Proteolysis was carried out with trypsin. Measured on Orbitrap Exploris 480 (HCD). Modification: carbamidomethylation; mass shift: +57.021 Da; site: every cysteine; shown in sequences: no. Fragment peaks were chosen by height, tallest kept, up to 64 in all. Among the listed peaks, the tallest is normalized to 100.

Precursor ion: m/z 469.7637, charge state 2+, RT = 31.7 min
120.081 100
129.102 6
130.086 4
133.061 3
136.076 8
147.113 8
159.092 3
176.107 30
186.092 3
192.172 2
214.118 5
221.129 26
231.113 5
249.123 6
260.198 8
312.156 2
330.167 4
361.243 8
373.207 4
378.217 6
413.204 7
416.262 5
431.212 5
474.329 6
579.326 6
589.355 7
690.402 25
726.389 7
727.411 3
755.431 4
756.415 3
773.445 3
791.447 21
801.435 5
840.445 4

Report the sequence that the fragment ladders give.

A precursor at m/z 469.7637 with charge 2+ means a neutral mass of 937.513 Da.

Reading from the C-terminal end, the y series starts at water plus a proton (19.018):
y1 147.113: +128.095 = K
y2 260.198: +113.085 = L/I
y3 361.243: +101.045 = T
y4 474.329: +113.086 = L/I
y5 589.355: +115.026 = D
y6 690.402: +101.047 = T
y7 791.447: +101.045 = T
From the last y ion to the intact peptide (MH+): 147.07 = F

matched_peptide = FTTDLTLK; calculated_mass = 937.512 Da. The masses do not tell L from I, so that choice is not read from the ladders.

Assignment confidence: very strong, 99%
Ion assignments:
120.081  imm. F
221.129  a2+
690.402  y6+
791.447  y7+
147.113  y1+
361.243  y3+
260.198  y2+
589.355  y5+
474.329  y4+
129.102  y1-H2O+
249.123  b2+
431.212  int(TTDL)
231.113  b2-H2O+
330.167  int(TDL)
130.086  y1-NH3+
773.445  y7-H2O+
312.156  int(TDL-H2O)